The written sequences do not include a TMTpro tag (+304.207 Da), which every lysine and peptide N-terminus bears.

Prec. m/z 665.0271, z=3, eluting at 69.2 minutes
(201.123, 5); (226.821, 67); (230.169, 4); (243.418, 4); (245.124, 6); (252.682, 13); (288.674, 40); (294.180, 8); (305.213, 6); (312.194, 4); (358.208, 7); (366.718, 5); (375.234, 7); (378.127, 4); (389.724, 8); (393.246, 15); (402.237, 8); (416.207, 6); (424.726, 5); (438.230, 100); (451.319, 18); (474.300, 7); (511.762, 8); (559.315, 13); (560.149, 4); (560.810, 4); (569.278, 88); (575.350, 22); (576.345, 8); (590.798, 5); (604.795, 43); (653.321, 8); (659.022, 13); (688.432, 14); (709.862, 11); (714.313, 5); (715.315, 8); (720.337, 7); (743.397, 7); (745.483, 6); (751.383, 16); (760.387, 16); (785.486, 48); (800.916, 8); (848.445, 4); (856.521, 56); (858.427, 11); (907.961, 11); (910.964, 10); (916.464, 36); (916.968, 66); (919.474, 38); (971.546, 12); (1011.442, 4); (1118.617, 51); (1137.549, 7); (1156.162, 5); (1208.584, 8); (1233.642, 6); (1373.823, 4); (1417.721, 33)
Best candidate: RDPSDFDAPITVLSR - confident
Monoisotopic mass: 1992.0601 Da
Precursor mass error: -0.3 ppm
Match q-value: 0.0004
Protein match: Uncharacterized protein (Bd0086, Q6MRJ3)
Neutral mass: 1992.059 Da
Residues whose order the peaks leave open: R1-D2, P3-S4, L13-R15
Fragment annotation:
375.23 → y3
474.30 → y4
575.35 → y5
688.43 → y6
785.49 → y7
393.25 → y7++
856.52 → y8
971.55 → y9
1118.62 → y10
1233.64 → y11
1417.72 → y13
576.35 → b2
288.67 → b2++
438.23 → b5++
511.76 → b6++
1137.55 → b7
569.28 → b7++
1208.58 → b8
604.80 → b8++
653.32 → b9++
709.86 → b10++
760.39 → b11++
245.12 → y2-NH3
358.21 → y3-NH3
559.32 → b2-NH3
743.40 → b4-NH3
858.43 → b5-NH3
751.38 → b11-H2O++
800.92 → b12-H2O++
659.02 → precursor-H2O+++
201.12 → int(TV)
378.13 → int(DFD)
305.21 → whole tag

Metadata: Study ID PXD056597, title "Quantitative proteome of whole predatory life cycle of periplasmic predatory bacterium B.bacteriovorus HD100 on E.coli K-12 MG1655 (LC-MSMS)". Species: Bdellovibrio bacteriovorus HD100. Sample conditions: strain: HD100 and K-12 MG1655; material: cell pellet; genotype: wild type; medium: Ca/HEPES buffer. The peptides come from proteins digested with trypsin. Spectra were acquired on Orbitrap Fusion Lumos.